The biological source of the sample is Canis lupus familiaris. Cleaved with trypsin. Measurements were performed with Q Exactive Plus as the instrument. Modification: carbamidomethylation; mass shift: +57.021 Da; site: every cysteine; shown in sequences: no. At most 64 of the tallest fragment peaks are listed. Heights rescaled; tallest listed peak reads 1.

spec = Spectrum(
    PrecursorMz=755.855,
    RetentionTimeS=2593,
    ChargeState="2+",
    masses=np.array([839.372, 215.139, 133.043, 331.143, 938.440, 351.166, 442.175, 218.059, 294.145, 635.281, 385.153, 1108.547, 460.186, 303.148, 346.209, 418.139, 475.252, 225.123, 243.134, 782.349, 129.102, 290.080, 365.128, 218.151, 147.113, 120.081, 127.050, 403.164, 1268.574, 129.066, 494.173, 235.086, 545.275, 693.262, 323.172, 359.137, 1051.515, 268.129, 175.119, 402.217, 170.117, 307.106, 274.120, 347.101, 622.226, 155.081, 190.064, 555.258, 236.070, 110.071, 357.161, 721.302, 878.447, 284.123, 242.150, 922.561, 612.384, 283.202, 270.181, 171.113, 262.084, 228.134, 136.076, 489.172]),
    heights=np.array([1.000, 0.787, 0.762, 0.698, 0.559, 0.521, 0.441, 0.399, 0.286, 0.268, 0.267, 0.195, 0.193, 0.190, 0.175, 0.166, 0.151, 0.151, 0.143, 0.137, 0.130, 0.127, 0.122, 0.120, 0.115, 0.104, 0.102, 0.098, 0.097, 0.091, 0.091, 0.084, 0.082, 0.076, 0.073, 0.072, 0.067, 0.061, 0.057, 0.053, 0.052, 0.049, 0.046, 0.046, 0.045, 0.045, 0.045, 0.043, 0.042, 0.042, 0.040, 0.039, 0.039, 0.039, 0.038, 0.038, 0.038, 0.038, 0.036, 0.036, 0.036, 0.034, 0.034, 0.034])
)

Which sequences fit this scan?
EICGLVGFCEQAK [99%]

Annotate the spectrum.
120.081 → imm. F
129.102 → y1-H2O
133.043 → imm. C(cam)
147.113 → y1
171.113 → GL internal
190.064 → CG-CO internal
215.139 → a2
218.059 → CG internal
218.151 → y2
225.123 → b2-H2O
243.134 → b2
262.084 → CE-CO internal
270.181 → GLV internal
274.120 → IC internal
290.080 → CE internal
331.143 → ICG internal
346.209 → y3
365.128 → GFC internal
385.153 → b3-H2O
403.164 → b3
418.139 → CEQ internal
442.175 → b4-H2O
460.186 → b4
475.252 → y4
489.172 → CEQA internal
494.173 → GFCE internal
555.258 → b5-H2O
635.281 → y5
782.349 → y6
839.372 → y7
938.440 → y8
1051.515 → y9
1108.547 → y10
1268.574 → y11

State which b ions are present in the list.
b2, b3 and b4.

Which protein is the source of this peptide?
Prosaposin (A0A8C0N508), residues 266 to 278; number of other genes with the same peptide: 2.